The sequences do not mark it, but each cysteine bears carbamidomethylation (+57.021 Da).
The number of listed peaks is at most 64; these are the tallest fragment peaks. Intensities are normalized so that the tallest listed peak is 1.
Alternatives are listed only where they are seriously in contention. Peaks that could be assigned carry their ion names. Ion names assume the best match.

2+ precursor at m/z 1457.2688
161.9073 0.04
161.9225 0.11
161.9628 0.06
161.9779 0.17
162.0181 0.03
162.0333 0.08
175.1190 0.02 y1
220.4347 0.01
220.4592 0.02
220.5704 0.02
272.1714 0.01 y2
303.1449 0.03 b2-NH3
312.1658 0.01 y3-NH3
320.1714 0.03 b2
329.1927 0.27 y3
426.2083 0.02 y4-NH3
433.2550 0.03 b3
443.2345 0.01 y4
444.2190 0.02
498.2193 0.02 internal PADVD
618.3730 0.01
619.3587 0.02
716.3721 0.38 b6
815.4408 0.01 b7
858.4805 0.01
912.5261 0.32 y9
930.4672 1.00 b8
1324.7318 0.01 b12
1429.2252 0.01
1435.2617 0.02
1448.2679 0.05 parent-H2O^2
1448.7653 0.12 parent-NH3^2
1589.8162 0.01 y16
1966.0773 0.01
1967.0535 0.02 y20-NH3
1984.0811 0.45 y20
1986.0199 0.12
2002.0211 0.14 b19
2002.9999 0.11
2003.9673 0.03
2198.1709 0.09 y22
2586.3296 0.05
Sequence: YRIPADVDPLAITSSLSSDGVLTVNGPR
Est. probability: 0.90
Alternatives: none
PTMs: none; Calculated mass: 2912.5244 Da; Precursor error: -0.4 ppm; Matched intensity: 76%; Cleavages seen: 11 of 27; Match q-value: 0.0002; Protein match: Alpha-crystallin B chain (CRYAB, P02510); Position in protein: 122-149; Taxon: Bos taurus; Observed mass: 2912.523 Da; Order taken from the database: Y1-R2, P4-D6, P9-I12, T13-D19, G20-V24

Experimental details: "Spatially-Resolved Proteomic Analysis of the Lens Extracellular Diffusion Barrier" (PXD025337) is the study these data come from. Species sampled: Bos taurus. Laser capture microdissection of three cortical regions; soluble and insoluble fractions prepared; reduction, alkylation, Lys-C/trypsin digestion; LC-MS/MS on Q Exactive Plus. Sample conditions: material: lens cortex (laser capture microdissected). Proteolysis: trypsin. The measurements used Q Exactive Plus as the mass spectrometer and HCD for fragmentation.